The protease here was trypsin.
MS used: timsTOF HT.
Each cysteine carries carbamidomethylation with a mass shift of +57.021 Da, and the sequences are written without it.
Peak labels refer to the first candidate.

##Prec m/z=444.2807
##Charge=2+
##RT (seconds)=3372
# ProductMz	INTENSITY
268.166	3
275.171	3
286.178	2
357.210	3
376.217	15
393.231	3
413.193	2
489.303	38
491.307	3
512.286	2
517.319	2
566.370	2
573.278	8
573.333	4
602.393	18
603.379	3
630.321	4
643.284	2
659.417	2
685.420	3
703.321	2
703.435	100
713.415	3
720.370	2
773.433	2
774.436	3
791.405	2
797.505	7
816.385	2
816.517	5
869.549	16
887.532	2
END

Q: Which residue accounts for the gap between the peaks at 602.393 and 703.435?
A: The residue matching the gap of 101.042 is threonine (T), residue mass 101.048.

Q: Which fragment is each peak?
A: {"y3": 275.171, "y4": 376.217, "y5": 489.303, "y6": 602.393, "y7": 703.435, "y8": 816.517, "b3": 286.178, "y7-H2O": 685.420, "b3-H2O": 268.166}

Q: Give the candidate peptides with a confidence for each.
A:
1. ALTLLTGAK	confident, 99%

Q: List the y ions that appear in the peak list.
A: y3, y4, y5, y6, y7 and y8.

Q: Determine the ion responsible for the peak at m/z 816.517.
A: m/z 816.517 is y8: the last 8 residues (LTLLTGAK), charge 1+.